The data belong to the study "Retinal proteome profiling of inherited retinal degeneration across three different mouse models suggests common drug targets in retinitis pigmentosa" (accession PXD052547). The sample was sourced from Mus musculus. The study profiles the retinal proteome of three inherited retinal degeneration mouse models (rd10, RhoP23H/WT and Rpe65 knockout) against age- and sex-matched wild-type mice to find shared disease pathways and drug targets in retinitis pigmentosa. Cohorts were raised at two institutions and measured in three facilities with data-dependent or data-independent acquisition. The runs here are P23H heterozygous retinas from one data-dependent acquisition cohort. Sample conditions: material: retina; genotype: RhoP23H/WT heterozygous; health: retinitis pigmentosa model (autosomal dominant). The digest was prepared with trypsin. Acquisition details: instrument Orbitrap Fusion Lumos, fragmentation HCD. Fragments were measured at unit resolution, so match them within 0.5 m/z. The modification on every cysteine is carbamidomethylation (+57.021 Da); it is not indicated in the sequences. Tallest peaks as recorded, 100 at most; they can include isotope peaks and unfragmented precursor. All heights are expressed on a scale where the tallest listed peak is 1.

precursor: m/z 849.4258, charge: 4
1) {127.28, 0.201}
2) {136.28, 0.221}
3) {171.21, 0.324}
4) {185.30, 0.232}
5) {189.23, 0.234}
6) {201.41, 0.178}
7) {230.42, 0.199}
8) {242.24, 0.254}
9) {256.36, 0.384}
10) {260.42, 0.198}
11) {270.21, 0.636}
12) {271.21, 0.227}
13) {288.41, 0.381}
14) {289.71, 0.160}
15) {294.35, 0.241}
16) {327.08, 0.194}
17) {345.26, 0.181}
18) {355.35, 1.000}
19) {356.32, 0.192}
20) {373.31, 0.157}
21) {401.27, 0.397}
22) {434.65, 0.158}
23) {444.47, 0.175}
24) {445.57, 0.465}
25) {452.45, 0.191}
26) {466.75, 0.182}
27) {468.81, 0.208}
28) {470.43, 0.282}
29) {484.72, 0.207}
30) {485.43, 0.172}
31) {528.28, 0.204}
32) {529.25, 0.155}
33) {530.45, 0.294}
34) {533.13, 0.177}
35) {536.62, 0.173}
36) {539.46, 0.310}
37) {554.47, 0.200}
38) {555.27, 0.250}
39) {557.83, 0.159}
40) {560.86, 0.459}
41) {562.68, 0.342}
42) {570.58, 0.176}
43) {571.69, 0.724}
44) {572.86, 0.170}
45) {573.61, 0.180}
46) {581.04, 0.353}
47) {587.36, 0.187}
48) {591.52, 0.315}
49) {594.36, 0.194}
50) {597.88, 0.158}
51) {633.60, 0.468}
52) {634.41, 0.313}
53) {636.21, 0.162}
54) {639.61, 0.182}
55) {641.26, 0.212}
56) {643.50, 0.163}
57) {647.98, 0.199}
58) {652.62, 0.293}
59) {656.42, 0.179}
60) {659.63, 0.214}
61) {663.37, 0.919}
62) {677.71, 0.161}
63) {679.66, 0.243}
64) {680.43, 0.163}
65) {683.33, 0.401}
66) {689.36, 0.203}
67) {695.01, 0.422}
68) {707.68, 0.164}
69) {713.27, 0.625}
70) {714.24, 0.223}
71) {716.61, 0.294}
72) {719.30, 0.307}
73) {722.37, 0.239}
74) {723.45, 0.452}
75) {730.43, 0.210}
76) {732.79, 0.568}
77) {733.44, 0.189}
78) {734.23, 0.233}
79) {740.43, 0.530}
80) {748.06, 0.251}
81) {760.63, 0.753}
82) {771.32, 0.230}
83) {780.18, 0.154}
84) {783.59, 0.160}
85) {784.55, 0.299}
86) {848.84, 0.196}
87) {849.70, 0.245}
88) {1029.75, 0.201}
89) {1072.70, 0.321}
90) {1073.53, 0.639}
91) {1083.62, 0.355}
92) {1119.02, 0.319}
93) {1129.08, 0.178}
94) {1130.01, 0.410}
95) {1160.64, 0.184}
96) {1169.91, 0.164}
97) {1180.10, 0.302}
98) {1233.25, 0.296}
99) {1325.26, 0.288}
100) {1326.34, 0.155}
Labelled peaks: y2+ (294.35); b2+ (189.23); b4+ (401.27); b6+ (555.27); b23++ (1072.70); y9++ or b10++ (452.45)
Match: MGPDGPPGPPGFPGPKGEPGFGLPGPPGPPGFPGFK (prob. 0.90)
PTMs: none
Theoretical neutral mass: 3393.6645 Da
Precursor error: +2.8 ppm
Backbone bonds with an ion: 5 of 35
Protein: Col4a5 protein (Col4a5, Q80V57)
Species: Mus musculus
Order taken from the database: M1-G2, P3-D4, G5-P6, P7-L23, P24-G34, F35-K36